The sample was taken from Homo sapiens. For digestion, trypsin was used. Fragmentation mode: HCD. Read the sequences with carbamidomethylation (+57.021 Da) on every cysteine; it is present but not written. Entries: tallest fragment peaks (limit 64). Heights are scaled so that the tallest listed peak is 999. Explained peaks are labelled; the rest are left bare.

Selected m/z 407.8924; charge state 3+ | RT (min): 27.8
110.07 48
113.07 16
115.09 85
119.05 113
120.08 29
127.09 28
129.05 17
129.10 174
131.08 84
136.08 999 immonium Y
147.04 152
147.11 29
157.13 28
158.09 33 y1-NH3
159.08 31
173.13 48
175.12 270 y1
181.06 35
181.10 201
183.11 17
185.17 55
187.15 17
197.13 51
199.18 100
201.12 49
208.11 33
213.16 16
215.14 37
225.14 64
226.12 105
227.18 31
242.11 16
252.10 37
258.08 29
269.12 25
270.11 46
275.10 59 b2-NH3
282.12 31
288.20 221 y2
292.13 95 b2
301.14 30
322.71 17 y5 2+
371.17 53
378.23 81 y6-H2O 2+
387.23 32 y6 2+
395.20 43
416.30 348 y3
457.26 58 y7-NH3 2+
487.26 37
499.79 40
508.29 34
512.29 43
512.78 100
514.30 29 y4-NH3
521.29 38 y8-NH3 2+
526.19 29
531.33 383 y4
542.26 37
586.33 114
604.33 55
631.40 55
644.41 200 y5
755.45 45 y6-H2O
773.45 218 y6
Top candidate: YQR(cit)EIDKLR, 90%; alternatively YQ(deam)REIDKLR, 10%
The peaks do not settle the modification site.
Molecular formula: C53H88N16O17; Precursor error: +3.3 ppm; Protein match: Desmoplakin (DSP, P15924); Position in protein: 1935-1943; Protein's organism: Homo sapiens; Order not shown by the fragments: Y1-Q2